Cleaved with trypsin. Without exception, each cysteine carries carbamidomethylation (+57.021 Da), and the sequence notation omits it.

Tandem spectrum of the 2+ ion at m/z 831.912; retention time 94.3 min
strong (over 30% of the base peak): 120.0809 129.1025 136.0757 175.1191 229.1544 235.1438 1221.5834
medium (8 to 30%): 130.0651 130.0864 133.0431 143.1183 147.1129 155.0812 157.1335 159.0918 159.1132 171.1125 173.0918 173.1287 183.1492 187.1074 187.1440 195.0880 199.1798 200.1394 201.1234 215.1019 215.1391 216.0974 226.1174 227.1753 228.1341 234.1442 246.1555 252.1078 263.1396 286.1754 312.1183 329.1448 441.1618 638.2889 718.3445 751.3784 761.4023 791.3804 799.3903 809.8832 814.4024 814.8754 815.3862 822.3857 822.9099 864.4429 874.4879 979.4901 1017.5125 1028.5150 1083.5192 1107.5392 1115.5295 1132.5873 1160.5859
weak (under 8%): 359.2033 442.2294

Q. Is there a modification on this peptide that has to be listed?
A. No, none to report.

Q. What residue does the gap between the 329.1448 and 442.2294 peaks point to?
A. The gap equals 113.0846 and corresponds to leucine or isoleucine (L/I), which has a residue mass of 113.0841.

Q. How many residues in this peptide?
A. The peptide is 14 residues long.

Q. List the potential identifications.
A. DVNINQDLINEYGR 99%

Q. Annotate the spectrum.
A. 136.0757 Imm-Y | 175.1191 y1 | 187.1074 a2 | 215.1019 b2 | 312.1183 b3-17 | 329.1448 b3 | 442.2294 b4 | 638.2889 y5 | 751.3784 y6 | 822.9099 prec-18^2 | 979.4901 y8 | 1107.5392 y9 | 1221.5834 y10

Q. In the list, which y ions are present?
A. y1, y5, y6, y8, y9 and y10.